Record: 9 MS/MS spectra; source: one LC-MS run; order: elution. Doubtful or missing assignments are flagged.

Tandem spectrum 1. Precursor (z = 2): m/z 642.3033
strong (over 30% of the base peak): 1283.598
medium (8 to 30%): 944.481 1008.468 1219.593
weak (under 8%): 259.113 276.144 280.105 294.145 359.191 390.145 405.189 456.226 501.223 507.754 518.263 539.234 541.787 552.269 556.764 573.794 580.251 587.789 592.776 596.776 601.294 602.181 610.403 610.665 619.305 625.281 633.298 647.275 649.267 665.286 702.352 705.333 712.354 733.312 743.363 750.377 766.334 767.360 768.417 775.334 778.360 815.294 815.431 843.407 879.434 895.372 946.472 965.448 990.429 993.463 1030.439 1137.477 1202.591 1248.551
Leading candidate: W(kyn)VDLTM(ox)DDIR - outside chance, 30%
Measured neutral mass: 1282.592 Da
Ions assigned:
| m/z | ion |
|---|---|
| 665.29 | y_5 |
| 879.43 | y_7 |
| 518.26 | b_4 |
| 619.31 | b_5 |
| 766.33 | b_6 |
| 501.22 | y_4-NH3 |
| 647.28 | y_5-H2O |
| 601.29 | b_5-H2O |
| 633.30 | parent-H2O(2+) |

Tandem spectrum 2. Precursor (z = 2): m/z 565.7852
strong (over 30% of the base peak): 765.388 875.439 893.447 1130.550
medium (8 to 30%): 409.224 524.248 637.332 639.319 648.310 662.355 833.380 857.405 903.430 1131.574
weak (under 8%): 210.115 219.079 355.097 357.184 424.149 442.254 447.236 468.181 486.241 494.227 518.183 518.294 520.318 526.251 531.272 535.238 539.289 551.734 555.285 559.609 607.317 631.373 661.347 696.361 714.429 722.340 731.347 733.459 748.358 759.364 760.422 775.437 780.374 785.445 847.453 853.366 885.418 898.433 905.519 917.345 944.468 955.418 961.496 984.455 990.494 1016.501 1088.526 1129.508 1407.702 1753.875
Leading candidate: GT(-h2o)PQQIDYAR - probable, 90%
Calculated mass: 1129.5516 Da
Backbone bonds with an ion: 7 of 9
Source protein: Far upstream element-binding protein 1 (FUBP1, Q96AE4)
Measured neutral mass: 1129.556 Da
Residues the ladder does not order: G1-T2, A9-R10
Ions assigned:
| m/z | ion |
|---|---|
| 409.22 | y_3 |
| 524.25 | y_4 |
| 637.33 | y_5 |
| 765.39 | y_6 |
| 893.45 | y_7 |
| 447.24 | y_7(2+) |
| 990.49 | y_8 |
| 494.23 | b_5 |
| 607.32 | b_6 |
| 722.34 | b_7 |
| 885.42 | b_8 |
| 748.36 | y_6-NH3 |
| 875.44 | y_7-H2O |

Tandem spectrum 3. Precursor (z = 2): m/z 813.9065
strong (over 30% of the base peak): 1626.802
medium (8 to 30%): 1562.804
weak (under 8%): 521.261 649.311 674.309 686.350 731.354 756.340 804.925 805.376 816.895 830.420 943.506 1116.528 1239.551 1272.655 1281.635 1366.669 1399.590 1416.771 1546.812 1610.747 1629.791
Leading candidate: RGQNFQVLM(ox)IM(diox)NK - outside chance, 35%
Measured neutral mass: 1625.798 Da
Ions assigned:
| m/z | ion |
|---|---|
| 731.35 | b_6 |
| 830.42 | b_7 |
| 943.51 | b_8 |
| 1366.67 | b_11 |
| 1626.80 | parent |

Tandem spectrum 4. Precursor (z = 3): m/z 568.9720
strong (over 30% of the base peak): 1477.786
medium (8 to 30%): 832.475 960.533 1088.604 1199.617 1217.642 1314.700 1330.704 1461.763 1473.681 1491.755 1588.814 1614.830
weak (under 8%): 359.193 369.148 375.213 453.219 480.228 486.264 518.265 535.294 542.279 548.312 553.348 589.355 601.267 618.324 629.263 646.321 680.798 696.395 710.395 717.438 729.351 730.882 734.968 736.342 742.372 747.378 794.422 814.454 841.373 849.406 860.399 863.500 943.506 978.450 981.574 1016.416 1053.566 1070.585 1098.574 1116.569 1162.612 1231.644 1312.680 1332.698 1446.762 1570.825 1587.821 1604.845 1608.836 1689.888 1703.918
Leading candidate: VQFLEQQN(deam)KVLETK - secure, 99%
Calculated mass: 1703.9094 Da
Backbone bonds with an ion: 8 of 13
Source protein: Keratin, type II cytoskeletal 4 (KRT4, P19013)
Measured neutral mass: 1703.894 Da
Residues the ladder does not order: V1-Q2, V10-K14
Ions assigned:
| m/z | ion |
|---|---|
| 589.36 | y_5 |
| 717.44 | y_6 |
| 832.48 | y_7 |
| 960.53 | y_8 |
| 1088.60 | y_9 |
| 1217.64 | y_10 |
| 1330.70 | y_11 |
| 1477.79 | y_12 |
| 1116.57 | b_9 |
| 359.19 | y_3-H2O |
| 814.45 | y_7-H2O |
| 943.51 | y_8-NH3 |
| 1070.59 | y_9-H2O |
| 1199.62 | y_10-H2O |
| 730.88 | y_12-NH3(2+) |
| 1587.82 | y_13-H2O |
| 1588.81 | y_13-NH3 |
| 794.42 | y_13-H2O(2+) |
| 1098.57 | b_9-H2O |

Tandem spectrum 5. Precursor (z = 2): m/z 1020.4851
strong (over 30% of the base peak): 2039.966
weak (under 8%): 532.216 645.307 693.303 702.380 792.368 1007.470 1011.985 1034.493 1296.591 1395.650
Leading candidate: LDTSEVVFN(deam)SKEQGSWGR - uncertain, 55%
Measured neutral mass: 2038.956 Da
Ions assigned:
| m/z | ion |
|---|---|
| 1034.49 | y_9 |
| 1296.59 | y_11 |
| 1395.65 | y_12 |
| 645.31 | b_6 |
| 1011.99 | parent-NH3(2+) |
| 2039.97 | parent |

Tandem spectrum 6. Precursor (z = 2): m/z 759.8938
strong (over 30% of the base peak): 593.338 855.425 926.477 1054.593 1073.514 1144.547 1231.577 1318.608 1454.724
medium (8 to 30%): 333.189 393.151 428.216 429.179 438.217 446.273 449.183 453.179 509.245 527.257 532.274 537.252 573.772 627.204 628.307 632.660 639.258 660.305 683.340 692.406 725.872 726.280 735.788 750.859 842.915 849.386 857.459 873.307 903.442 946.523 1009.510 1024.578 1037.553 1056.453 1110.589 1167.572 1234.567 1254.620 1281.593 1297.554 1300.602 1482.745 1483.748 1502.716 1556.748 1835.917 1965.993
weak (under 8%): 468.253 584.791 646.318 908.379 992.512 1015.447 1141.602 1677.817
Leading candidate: not identified
Measured neutral mass: 1517.773 Da

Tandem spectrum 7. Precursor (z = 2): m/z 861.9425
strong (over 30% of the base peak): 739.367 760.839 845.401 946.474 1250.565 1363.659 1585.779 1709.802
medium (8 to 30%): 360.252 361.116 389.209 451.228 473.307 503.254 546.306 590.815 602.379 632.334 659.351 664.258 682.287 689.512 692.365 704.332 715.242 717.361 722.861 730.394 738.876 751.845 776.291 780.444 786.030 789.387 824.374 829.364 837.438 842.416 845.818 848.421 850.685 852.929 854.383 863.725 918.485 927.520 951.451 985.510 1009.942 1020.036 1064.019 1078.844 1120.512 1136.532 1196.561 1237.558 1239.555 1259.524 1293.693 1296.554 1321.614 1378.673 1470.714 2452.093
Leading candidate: FVLINW(kyn)TGEGVNDVR - probable, 90%
Calculated mass: 1721.8737 Da
Backbone bonds with an ion: 9 of 14
Source protein: Drebrin-like protein (DBNL, Q9UJU6)
Measured neutral mass: 1721.870 Da
Residues the ladder does not order: F1-V2, G8-E9, G10-V11, D13-R15
Ions assigned:
| m/z | ion |
|---|---|
| 389.21 | y_3 |
| 503.25 | y_4 |
| 659.35 | y_6 |
| 845.40 | y_8 |
| 946.47 | y_9 |
| 1136.53 | y_10 |
| 1250.57 | y_11 |
| 1363.66 | y_12 |
| 738.88 | y_13(2+) |
| 473.31 | b_4 |
| 918.49 | b_8-NH3 |
| 852.93 | parent-H2O(2+) |

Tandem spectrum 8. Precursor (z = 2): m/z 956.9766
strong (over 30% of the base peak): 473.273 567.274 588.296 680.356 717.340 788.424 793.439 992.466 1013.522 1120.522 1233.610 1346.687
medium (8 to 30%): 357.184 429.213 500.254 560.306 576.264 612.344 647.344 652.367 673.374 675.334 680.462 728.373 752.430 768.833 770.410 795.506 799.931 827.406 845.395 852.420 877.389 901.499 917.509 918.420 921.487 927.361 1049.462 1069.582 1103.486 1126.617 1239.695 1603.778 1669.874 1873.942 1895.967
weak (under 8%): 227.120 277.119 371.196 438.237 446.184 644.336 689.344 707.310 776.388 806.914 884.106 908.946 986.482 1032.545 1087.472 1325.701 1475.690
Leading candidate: (pyro)-EVVQEILQFQEDPQTK - favoured, 75%
Measured neutral mass: 1911.939 Da
Ions assigned:
| m/z | ion |
|---|---|
| 473.27 | y_4 |
| 588.30 | y_5 |
| 717.34 | y_6 |
| 845.40 | y_7 |
| 992.47 | y_8 |
| 1120.52 | y_9 |
| 1233.61 | y_10 |
| 1346.69 | y_11 |
| 1603.78 | y_13 |
| 438.24 | b_4 |
| 567.27 | b_5 |
| 680.36 | b_6 |
| 793.44 | b_7 |
| 921.49 | b_8 |
| 1103.49 | y_9-NH3 |
| 652.37 | a_6 |

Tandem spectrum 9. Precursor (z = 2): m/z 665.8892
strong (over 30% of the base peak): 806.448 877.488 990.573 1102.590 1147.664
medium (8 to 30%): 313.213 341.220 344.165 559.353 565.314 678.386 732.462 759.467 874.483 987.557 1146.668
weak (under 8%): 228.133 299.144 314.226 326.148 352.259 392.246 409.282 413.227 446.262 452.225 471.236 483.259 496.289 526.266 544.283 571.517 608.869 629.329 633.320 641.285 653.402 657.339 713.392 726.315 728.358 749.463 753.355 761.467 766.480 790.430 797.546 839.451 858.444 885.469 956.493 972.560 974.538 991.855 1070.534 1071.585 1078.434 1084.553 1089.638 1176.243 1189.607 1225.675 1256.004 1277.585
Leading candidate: ALGVLAQLIW(kyn)SR - probable, 85%
Calculated mass: 1329.7769 Da
Backbone bonds with an ion: 8 of 11
Source protein: Citrate synthase, mitochondrial (CS, O75390)
Measured neutral mass: 1329.764 Da
Residues the ladder does not order: A1-L2, W10-R12
Ions assigned:
| m/z | ion |
|---|---|
| 452.23 | y_3 |
| 565.31 | y_4 |
| 678.39 | y_5 |
| 806.45 | y_6 |
| 877.49 | y_7 |
| 990.57 | y_8 |
| 1089.64 | y_9 |
| 1146.67 | y_10 |
| 341.22 | b_4 |
| 653.40 | b_7 |
| 766.48 | b_8 |
| 972.56 | y_8-H2O |
| 749.46 | b_8-NH3 |

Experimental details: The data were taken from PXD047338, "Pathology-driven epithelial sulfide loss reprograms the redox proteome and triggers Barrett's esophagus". Sample organism: Homo sapiens. Sample details: material: esophageal biopsy. Proteolysis was carried out with trypsin. The instrument was timsTOF Pro 2.